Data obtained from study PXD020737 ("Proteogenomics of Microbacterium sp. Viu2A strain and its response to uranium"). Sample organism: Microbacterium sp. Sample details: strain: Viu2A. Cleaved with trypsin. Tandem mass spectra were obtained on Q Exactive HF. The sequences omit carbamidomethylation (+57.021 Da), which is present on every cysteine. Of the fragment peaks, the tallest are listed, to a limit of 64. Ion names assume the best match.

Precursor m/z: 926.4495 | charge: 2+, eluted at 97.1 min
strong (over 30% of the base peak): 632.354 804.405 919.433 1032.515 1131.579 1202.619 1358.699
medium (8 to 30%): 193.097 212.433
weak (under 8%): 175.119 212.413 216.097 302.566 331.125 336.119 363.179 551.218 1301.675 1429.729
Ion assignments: 175.119 y1 +R | 363.179 y3 +GM | 632.354 y6 +GVL | 804.405 y8 +GD | 919.433 y9 +D | 1032.515 y10 +I | 1131.579 y11 +V | 1202.619 y12 +A | 1301.675 y13 +V | 1358.699 y14 +G | 1429.729 y15 +A | 336.119 b3 +GYD | 551.218 b6 +SAG | 193.097 a2 | 216.097 internal-SAG | 331.125 internal-DSAG
Sequence: GYDSAGVAVIDGDGVLGMR 0.99
PTMs: none | Molecular formula: C78H126N22O28S | Monoisotopic mass: 1850.8833 Da | Precursor error: +0.6 ppm | Intensity explained: 95% | Order taken from the database: G1-D3, G12-D13, G14-L16, G17-M18